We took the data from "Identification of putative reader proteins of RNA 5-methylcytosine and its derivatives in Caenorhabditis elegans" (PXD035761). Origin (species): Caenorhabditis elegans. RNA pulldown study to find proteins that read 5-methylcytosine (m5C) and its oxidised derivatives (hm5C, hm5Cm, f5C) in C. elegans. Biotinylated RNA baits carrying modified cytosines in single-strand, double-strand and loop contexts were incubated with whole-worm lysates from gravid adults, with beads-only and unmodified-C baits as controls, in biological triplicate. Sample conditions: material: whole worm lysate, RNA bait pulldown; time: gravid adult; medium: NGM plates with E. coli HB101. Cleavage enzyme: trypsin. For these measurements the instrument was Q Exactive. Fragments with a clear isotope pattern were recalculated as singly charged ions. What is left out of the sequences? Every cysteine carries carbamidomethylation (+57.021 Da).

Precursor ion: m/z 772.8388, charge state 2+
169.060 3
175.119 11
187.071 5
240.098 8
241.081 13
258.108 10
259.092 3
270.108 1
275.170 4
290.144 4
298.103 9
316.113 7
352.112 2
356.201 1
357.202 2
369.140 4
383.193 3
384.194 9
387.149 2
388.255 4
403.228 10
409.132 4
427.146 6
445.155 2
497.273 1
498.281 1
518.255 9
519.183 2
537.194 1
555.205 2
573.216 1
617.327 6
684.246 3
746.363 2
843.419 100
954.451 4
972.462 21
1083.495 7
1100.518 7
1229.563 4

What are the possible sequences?
  EGEEQEPEVDIDR | 0.99

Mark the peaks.
b2-18 169.060 | y1 175.119 | b2 187.071 | internal-EQ-18 240.098 | internal-EE-18 241.081 | internal-EQ 258.108 | internal-EE 259.092 | y2 290.144 | b3-18 298.103 | b3 316.113 | internal-EEQ-18 369.140 | internal-EEQ 387.149 | y3 403.228 | b4-18 427.146 | b4 445.155 | y4 518.255 | b5-18 555.205 | b5 573.216 | y5 617.327 | b6-18 684.246 | y6 746.363 | y7 843.419 | y8-18 954.451 | y8 972.462 | y9-17 1083.495 | y9 1100.518 | y10 1229.563

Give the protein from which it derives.
Chromodomain-helicase-DNA-binding protein 1 (chd-1, O17909), residues 904 to 916.